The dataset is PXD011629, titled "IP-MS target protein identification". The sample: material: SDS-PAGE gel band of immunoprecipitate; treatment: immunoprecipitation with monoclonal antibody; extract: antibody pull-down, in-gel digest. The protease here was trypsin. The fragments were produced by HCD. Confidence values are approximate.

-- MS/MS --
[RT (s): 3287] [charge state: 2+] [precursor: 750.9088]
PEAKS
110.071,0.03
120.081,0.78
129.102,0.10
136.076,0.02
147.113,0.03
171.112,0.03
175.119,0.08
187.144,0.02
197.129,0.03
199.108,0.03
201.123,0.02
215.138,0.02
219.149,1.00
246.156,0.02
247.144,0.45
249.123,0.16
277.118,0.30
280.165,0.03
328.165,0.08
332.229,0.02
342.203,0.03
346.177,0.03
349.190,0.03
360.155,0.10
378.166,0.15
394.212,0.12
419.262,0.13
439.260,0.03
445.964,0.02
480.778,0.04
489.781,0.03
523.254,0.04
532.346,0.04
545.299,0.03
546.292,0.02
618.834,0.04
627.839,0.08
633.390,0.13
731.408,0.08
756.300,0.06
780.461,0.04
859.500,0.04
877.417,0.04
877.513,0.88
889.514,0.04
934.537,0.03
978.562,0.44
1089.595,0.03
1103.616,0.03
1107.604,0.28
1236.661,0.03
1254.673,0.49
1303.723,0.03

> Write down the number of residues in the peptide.
It contains 13 residues.

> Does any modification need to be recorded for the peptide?
Negative.

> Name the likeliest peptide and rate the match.
FVFETPFTLSGKK, confident

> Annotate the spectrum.
F immonium (120.08); y1-H2O (129.10); y1 (147.11); int. TP-CO (171.11); int. TL-CO (187.14); int. TL-H2O (197.13); int. TP (199.11); int. LS (201.12); int. TL (215.14); a2 (219.15); b2 (247.14); int. FT (249.12); int. FE (277.12); int. TPF-H2O (328.17); y3 (332.23); int. TPF (346.18); int. FET-H2O (360.16); int. FET (378.17); b3 (394.21); y4 (419.26); y8++ (439.26); y9-H2O++ (480.78); y9++ (489.78); b4 (523.25); y5 (532.35); y10-H2O++ (545.30); int. PFTLS (546.29); y11-H2O++ (618.83); y11++ (627.84); y6 (633.39); y7 (780.46); y8-H2O (859.50); y8 (877.51); y9 (978.56); y10-H2O (1089.60); y10 (1107.60); y11-H2O (1236.66); y11 (1254.67)

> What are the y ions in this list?
y1, y3, y4, y5, y6, y7, y8, y9, y10 and y11.

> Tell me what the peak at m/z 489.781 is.
Peak at m/z 489.781, assigned y9++: the last 9 residues (TPFTLSGKK), charge 2+.

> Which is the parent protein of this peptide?
Dedicator of cytokinesis protein 10 (DOCK10, Q96BY6, Homo sapiens), residues 1977 to 1989 (other genes whose proteins hold it: 1).